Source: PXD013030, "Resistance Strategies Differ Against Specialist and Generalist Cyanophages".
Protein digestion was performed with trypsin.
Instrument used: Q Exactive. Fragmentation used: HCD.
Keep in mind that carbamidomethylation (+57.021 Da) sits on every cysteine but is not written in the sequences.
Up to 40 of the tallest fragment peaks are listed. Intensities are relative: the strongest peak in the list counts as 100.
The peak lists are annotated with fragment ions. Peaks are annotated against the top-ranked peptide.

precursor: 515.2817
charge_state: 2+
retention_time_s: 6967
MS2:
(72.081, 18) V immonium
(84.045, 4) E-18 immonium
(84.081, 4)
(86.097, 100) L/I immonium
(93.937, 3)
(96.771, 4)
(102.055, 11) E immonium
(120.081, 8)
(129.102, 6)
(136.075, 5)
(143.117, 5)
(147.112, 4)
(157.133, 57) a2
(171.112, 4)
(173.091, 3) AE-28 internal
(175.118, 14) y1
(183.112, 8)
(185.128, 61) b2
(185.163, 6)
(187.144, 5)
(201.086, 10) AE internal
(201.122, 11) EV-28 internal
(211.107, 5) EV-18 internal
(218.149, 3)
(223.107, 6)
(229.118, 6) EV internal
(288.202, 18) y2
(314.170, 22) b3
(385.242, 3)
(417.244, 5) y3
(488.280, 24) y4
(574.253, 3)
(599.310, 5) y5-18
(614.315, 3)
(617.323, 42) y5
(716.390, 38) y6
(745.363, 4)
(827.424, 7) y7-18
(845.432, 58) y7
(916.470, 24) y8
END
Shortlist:
1. LAEVEAELR (0.99)
Modifications: none; Mass error: -1.3 ppm; Intensity explained: 86%; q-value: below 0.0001; Precursor neutral mass: 1028.549 Da; Residues the ladder does not order: none